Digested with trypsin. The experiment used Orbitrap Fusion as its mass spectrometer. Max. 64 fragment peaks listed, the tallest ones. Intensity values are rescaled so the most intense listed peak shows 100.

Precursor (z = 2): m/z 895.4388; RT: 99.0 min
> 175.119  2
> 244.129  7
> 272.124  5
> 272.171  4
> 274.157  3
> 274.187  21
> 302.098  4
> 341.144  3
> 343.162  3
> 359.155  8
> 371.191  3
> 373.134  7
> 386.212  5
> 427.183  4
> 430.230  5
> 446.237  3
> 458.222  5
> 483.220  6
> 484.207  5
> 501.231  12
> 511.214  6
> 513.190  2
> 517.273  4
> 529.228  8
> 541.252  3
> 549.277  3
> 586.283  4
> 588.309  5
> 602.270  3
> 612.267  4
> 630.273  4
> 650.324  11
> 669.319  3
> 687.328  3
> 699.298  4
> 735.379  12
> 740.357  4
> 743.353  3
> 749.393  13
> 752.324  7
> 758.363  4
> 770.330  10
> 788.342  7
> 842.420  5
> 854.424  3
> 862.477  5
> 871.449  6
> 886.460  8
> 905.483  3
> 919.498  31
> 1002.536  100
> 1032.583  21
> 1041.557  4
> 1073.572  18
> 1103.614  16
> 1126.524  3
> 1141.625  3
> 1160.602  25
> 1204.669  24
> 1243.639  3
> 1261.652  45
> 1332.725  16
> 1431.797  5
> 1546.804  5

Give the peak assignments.
y1 175.119
y2 274.187
y4 446.237
y5 517.273
y6 588.309
y7 735.379
y9 905.483
y10 1002.536
y11 1073.572
y12 1160.602
y13 1261.652
b4 373.134
b6 529.228
b7 630.273
b9 788.342
y13-H2O 1243.639
b6-H2O 511.214
b7-H2O 612.267
b8-H2O 699.298
b9-H2O 770.330
a6 501.231
DGV internal 272.124
GED internal 302.098
AGDV internal 343.162

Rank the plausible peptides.
AGEDGVTSAPGIFAAGDVR
Match probability: 0.99

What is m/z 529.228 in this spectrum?
The ion at m/z 529.228 is b6, corresponding to the first 6 residues (AGEDGV), charge 1+.

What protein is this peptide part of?
Thioredoxin reductase (trxB, A0A3E2V481, Enterocloster citroniae), residues 259 to 277.